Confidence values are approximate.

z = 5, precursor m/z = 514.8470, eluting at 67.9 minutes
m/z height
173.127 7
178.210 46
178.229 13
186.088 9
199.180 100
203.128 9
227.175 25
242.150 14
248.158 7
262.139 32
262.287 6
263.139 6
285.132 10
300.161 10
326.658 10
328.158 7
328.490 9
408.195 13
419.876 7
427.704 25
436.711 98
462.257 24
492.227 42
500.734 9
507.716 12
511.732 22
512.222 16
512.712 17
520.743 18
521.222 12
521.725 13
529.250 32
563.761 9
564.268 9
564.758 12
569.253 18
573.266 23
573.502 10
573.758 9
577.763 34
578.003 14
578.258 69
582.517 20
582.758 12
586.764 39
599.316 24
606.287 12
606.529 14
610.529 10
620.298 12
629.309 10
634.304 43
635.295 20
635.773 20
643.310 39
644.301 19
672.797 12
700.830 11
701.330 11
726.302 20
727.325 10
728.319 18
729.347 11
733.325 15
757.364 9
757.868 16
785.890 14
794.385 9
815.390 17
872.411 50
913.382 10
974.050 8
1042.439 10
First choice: LIQFHFHW[Dioxidation]GSLDGQGSEHTVDK - very low, 35%; alternatively something else - moderate, 65%
Identified fragments:
ion	m/z
internal GQ	186.088
a2	199.180
b2	227.175
internal IQ	242.150
y2	262.139
y5++	300.161
y7++	408.195
y8-H2O++	427.704
y8++	436.711
y4	462.257
y9-NH3++	492.227
y9++	500.734
y10-NH3++	520.743
y10++	529.250
y11-H2O++	577.763
y11++	586.764
y5	599.316
b10-H2O++	634.304
b10++	643.310
b12++	757.364
b12++ 13C	757.868
y7	815.390
y8	872.411

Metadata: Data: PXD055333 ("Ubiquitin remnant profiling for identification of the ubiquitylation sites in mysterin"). Species of origin: Homo sapiens. Sample details: strain: HEK293T; material: cells; extract: K-ε-GG ubiquitin remnant peptide enrichment. Proteins were cut into peptides with trypsin. Instrument = Orbitrap Fusion Lumos; fragmentation = HCD.